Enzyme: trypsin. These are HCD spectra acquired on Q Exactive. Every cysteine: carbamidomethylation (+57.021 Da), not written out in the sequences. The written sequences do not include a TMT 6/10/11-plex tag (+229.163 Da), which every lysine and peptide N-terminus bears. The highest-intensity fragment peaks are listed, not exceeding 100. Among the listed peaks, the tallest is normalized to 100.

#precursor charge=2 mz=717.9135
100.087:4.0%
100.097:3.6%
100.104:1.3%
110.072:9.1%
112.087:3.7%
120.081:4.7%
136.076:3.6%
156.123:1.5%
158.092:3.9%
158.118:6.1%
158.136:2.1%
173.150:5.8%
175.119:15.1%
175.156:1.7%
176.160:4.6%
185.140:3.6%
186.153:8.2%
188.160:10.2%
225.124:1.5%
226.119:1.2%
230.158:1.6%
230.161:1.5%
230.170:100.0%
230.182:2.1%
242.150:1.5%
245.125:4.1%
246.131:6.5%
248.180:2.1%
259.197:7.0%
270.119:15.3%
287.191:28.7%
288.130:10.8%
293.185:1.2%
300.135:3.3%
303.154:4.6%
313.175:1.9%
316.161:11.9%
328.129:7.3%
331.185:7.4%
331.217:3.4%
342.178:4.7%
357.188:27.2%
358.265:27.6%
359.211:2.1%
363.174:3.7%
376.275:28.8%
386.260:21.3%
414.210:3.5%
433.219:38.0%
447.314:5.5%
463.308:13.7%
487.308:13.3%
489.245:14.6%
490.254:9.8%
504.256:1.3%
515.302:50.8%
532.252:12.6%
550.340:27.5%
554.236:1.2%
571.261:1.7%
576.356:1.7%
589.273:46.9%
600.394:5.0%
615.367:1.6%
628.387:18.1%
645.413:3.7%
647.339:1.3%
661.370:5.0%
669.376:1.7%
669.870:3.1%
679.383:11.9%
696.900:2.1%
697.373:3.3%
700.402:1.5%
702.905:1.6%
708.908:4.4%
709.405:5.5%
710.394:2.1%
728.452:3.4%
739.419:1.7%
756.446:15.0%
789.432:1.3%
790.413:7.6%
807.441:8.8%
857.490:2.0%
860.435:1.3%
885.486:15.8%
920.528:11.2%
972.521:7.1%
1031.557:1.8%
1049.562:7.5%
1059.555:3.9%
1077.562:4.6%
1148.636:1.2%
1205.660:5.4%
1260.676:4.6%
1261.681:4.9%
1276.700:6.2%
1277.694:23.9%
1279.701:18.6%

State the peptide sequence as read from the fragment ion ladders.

Taking the precursor at m/z 717.9135 with its charge of 2+, we get a neutral mass of 1433.812 Da.

y series | from C-terminus | start H2O + H+ (19.018):
y1 376.275: +357.257 = K(+229.16)
y2 463.308: +87.033 = S
y3 550.340: +87.032 = S
y4 679.383: +129.043 = E
y5 807.441: +128.058 = Q
y6 920.528: +113.087 = L/I
y7 1049.562: +129.034 = E
y8 1148.636: +99.074 = V
Step from the final y ion to the whole peptide (MH+): 286.18 = G with the terminal +229.16

Reading the b ions from the N-terminus, with a proton (1.007) as the start:
b1 287.191: +286.184 = G with the terminal +229.16
b2 386.260: +99.069 = V
b3 515.302: +129.042 = E
b4 628.387: +113.085 = L/I
b5 756.446: +128.059 = Q
b6 885.486: +129.040 = E
b7 972.521: +87.035 = S
b8 1059.555: +87.034 = S
(MH+ - H2O) less the final b ion: 357.25 = K(+229.16)

Sequence matched: GVELQESSK (theoretical mass 1433.813 Da). The mass differences alone cannot distinguish L from I.

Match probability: 99%
Annotated peaks: 230.17 cleaved tag | 259.20 a1 | 287.19 b1 | 358.27 a2 | 376.28 y1 | 386.26 b2 | 463.31 y2 | 487.31 a3 | 515.30 b3 | 550.34 y3 | 600.39 a4 | 628.39 b4 | 661.37 y4-H2O | 679.38 y4 | 708.91 prec-H2O²⁺ | 709.41 prec-NH3²⁺ | 728.45 a5 | 739.42 b5-NH3 | 756.45 b5 | 789.43 y5-H2O | 790.41 y5-NH3 | 807.44 y5 | 857.49 a6 | 885.49 b6 | 920.53 y6 | 972.52 b7 | 1031.56 y7-H2O | 1049.56 y7 | 1059.56 b8 | 1148.64 y8